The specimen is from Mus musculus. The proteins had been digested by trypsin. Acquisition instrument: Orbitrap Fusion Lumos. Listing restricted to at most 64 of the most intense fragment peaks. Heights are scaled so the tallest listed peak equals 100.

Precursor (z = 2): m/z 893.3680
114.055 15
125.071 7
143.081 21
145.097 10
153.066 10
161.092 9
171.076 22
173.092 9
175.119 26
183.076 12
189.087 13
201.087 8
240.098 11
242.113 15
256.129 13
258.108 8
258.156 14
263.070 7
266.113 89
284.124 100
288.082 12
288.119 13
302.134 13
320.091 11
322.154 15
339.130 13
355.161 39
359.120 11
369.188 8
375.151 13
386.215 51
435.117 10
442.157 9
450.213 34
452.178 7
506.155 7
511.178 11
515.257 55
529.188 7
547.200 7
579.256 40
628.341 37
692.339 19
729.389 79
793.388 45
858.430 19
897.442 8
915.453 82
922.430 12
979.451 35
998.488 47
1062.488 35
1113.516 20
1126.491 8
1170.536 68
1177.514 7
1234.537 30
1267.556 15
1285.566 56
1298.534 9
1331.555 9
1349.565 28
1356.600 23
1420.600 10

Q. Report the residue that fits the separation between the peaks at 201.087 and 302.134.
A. The residue mass of threonine (T) is 101.048, which matches the gap of 101.047.

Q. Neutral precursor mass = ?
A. By the relation M = (m/z − 1.00728) × 2, M is 1784.721 Da.

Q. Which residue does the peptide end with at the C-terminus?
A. R = arginine.

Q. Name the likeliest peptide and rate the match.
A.
* (ac)-ASTADGDM(ox)GETLEQM(ox)R (99%)

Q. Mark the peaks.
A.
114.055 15 b1
125.071 7 ?
143.081 21 ?
145.097 10 ?
153.066 10 ?
161.092 9 ?
171.076 22 ?
173.092 9 a2
175.119 26 y1
183.076 12 b2-H2O
189.087 13 ?
201.087 8 b2
240.098 11 ?
242.113 15 ?
256.129 13 ?
258.108 8 ?
258.156 14 y2-CH4SO
263.070 7 ?
266.113 89 ?
284.124 100 b3-H2O
288.082 12 int DGD
288.119 13 int TAD
302.134 13 b3
320.091 11 int GDM(ox)
322.154 15 y2
339.130 13 ?
355.161 39 b4-H2O
359.120 11 int ADGD
369.188 8 ?
375.151 13 int STAD
386.215 51 y3-CH4SO
435.117 10 int DGDM(ox)
442.157 9 ?
450.213 34 y3
452.178 7 ?
506.155 7 ?
511.178 11 ?
515.257 55 y4-CH4SO
529.188 7 ?
547.200 7 ?
579.256 40 y4
628.341 37 y5-CH4SO
692.339 19 y5
729.389 79 y6-CH4SO
793.388 45 y6
858.430 19 y7-CH4SO
897.442 8 ?
915.453 82 y8-CH4SO
922.430 12 y7
979.451 35 y8
998.488 47 ?
1062.488 35 y9-CH4SO
1113.516 20 ?
1126.491 8 y9
1170.536 68 ?
1177.514 7 y10-CH4SO
1234.537 30 y11-CH4SO
1267.556 15 ?
1285.566 56 ?
1298.534 9 y11
1331.555 9 ?
1349.565 28 y12-CH4SO
1356.600 23 ?
1420.600 10 y13-CH4SO

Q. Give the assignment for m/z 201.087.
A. The peak at m/z 201.087 comes from b2, that is, the first 2 residues (AS), charge 1+.